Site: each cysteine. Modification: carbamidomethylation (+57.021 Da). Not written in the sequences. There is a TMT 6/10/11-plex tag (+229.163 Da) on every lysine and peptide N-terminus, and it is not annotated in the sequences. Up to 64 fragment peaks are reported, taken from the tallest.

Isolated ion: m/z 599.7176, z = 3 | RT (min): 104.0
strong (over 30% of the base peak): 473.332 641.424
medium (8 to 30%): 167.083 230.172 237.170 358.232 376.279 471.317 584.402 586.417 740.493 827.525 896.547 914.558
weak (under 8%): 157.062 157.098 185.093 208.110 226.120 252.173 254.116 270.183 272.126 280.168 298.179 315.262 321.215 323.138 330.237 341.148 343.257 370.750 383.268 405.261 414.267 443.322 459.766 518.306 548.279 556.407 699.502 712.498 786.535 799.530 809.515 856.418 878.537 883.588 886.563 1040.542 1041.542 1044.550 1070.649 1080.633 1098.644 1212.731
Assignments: 473.332 y_2, 641.424 b_4, 740.493 b_5, 376.279 y_1, 584.402 b_3, 471.317 b_2, 230.172 whole tag, 827.525 b_6, 358.232 b_1, 914.558 b_7, 896.547 b_7-H2O, 167.083 int SP-H2O, 586.417 y_3, 237.170 y_2^2+, 809.515 b_6-H2O, 1080.633 b_9-H2O, 185.093 int SP, 280.168 int PSL-H2O, 298.179 int PSL, 1098.644 b_9, 712.498 a_5, 157.098 int GV, 254.116 int SSP-H2O, 886.563 a_7, 883.588 y_6, 786.535 y_5, 330.237 a_1, 699.502 y_4, 443.322 a_2, 272.126 int SSP, 556.407 a_3, 270.183 int LGV, 383.268 int LLGV, 1070.649 a_9, 799.530 a_6
Plausible peptides:
  QLLGVSSPSLLPK (high)
Molecular formula: C77[13C]8H147N17[15N]2O22; Theoretical neutral mass: 1796.1177 Da; Precursor mass error: +7.4 ppm; Share of listed intensity explained: 91%; Bonds covered: 12 of 12; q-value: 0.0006; Organism: Desulfitobacterium hafniense; Measured neutral mass: 1796.131 Da; Stretches of unproven order: none

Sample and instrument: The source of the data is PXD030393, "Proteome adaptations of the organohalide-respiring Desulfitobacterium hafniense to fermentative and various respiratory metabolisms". Source species: Desulfitobacterium hafniense DCB-2. Experimental condition: strain: DCB-2; material: cells; extract: OFF-Gel peptide fraction; fraction: 12. Proteins were digested with trypsin. Instrument used: Orbitrap Fusion Lumos. Fragmentation used: HCD.